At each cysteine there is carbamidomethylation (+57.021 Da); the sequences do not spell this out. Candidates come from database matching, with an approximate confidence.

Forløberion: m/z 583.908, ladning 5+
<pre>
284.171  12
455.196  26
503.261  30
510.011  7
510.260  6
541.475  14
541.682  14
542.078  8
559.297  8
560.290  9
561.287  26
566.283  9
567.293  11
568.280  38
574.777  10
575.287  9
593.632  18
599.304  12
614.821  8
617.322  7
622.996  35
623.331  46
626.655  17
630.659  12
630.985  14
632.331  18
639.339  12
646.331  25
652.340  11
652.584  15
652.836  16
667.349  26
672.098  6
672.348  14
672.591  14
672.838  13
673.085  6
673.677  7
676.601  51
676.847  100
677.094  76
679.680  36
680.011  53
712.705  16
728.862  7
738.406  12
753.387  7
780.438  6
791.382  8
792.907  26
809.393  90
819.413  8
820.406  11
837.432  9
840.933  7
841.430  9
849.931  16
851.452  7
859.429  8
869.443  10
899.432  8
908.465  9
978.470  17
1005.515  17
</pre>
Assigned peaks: y2 284.171, int PPME 455.196, y8^2 503.261, y4 559.297, y9^2 560.290, int PPMEI 568.280, y15^3 630.659, y5 646.331, b6 667.349, y16^3 679.680, y16^3 iso1 680.011, y17^3 712.705, y12^2 753.387, b7 780.438, y6-18 791.382, y6 809.393, y21^3 869.443, y7 908.465, y8 1005.515
Shortlist:
1. VLPPMEIVFLDREEKNPVYSFQHK: 99%
Mods: none | Monoisotopic mass: 2914.5051 Da | Bonds covered: 13 of 23 | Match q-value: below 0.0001 | Precursor neutral mass: 2914.504 Da | Stretches of unproven order: V1-P3, P4-E6, L10-R12, E13-K15, F21-Q22, H23-K24

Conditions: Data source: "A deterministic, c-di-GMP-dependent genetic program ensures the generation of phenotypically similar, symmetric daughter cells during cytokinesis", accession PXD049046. Sample origin: Myxococcus xanthus. The sample: material: cells; treatment: biotin 100 µM and cephalexin 35 µg/ml; time: 4 h; medium: 1% CTT liquid medium; extract: streptavidin enrichment of biotinylated proteins, on-bead tryptic digest. Digestion enzyme: trypsin. Acquisition: HCD on Orbitrap Exploris 480.